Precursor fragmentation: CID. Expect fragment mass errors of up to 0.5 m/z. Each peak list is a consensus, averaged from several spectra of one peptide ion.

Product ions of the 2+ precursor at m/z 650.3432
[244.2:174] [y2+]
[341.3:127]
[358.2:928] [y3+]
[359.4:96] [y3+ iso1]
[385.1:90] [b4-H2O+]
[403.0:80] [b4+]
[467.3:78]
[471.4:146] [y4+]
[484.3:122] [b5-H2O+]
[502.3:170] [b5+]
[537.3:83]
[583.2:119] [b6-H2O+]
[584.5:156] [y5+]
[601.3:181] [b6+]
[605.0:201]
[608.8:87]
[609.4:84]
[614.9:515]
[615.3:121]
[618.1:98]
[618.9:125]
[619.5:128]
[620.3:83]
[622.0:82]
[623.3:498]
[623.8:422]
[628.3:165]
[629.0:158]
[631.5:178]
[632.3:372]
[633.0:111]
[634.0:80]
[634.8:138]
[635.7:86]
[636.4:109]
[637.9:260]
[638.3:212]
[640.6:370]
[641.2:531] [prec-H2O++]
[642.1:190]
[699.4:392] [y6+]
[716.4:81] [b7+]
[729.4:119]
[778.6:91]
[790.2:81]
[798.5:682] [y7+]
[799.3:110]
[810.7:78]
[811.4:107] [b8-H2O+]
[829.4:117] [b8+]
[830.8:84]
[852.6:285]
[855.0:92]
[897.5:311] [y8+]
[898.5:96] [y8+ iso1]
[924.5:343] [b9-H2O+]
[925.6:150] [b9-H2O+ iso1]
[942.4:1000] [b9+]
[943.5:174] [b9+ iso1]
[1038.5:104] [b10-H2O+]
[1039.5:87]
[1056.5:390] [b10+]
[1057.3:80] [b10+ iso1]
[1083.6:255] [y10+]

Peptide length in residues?
A total of 12 residues.

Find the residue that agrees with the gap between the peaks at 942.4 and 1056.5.
It works out to 114.1, which fits asparagine (N) (residue mass 114.0).

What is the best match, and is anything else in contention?
SEGEVVDLLNPK
Assignment confidence: very high, 99%

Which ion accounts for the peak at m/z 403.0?
At m/z 403.0 the ion is b4+, which denotes the first 4 residues (SEGE), charge 1+.

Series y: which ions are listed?
y2, y3, y4, y5, y6, y7, y8 and y10.

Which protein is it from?
Guanosine-diphosphatase (gdp1, Q9UT35), residues 59 to 70.

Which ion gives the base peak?
For m/z 942.4, the assignment is b9+: the first 9 residues (SEGEVVDLL), charge 1+.